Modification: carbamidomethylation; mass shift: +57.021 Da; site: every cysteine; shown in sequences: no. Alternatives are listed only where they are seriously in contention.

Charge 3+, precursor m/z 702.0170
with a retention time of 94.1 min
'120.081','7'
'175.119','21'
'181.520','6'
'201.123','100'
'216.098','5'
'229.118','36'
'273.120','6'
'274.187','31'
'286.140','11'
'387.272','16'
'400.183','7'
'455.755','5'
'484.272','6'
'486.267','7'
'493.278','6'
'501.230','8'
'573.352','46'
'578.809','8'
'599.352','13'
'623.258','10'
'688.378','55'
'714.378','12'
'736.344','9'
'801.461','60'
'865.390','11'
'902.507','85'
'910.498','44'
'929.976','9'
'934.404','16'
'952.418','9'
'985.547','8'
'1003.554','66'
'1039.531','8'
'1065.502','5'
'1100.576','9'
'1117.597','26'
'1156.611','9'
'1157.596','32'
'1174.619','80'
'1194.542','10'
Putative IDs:
1) HDSPWLESLEPVDLPDVR (confidence 99%)
Modifications: none
Formula: C94H142N24O31
Precursor error: +0.9 ppm
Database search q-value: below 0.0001
Order taken from the database: H1-W5, P11-V12, P15-D16
Fragment assignments: 175.12: y1, 274.19: y2, 486.27: y4, 599.35: y5, 714.38: y6, 910.50: y8, 455.76: y8++, 623.26: b5, 736.34: b6, 865.39: b7, 952.42: b8, 1065.50: b9, 1194.54: b10, 934.40: b8-H2O
Likely co-fragmented peptide: DLGNTTLDWIVR/2 at m/z 701.87, with 229.12: b2, 286.14: b3, 387.27: y3, 400.18: b4, 501.23: b5, 573.35: y4, 688.38: y5, 801.46: y6, 902.51: y7, 1003.55: y8, 1117.60: y9, 1174.62: y10

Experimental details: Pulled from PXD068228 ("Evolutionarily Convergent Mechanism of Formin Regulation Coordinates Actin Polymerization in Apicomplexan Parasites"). The sample under study is from Toxoplasma gondii ME49. The study asks how formin 1 (FRM1) in Toxoplasma gondii is positioned at the parasite apex and regulated during the switch from intracellular replication to motility. Proteins bound to beads, likely co-purifying with FRM1, were identified by mass spectrometry; this revealed a complex with a protein methyltransferase. Sample details: strain: ME49; extract: in-gel tryptic digest. Protein digestion was performed with trypsin. Spectra from Orbitrap Eclipse.